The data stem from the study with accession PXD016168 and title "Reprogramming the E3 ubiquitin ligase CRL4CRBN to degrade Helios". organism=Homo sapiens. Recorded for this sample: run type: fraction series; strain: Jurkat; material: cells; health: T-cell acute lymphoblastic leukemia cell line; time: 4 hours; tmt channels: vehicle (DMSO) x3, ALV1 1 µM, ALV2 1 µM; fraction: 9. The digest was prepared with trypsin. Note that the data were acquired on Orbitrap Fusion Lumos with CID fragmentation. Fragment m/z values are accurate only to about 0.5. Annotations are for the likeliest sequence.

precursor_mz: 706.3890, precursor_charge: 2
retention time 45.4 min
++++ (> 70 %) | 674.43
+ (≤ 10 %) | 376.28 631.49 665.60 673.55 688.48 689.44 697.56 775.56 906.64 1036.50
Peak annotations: {"y1 +K[TMT6plex]": 376.28, "b7": 1036.50, "prec-H2O++": 697.56}
Proposed sequence: [TMT6plex]-M[Oxidation]EMSALQK[TMT6plex]
Estimated probability: 80%
Alternative assignments: [TMT6plex]-MEM[Oxidation]SALQK[TMT6plex] 5%
Protein match: Chromodomain-helicase-DNA-binding protein 1 (CHD1, O14646)
Location: 716-723
Protein's organism: Homo sapiens
Observed mass: 1410.763 Da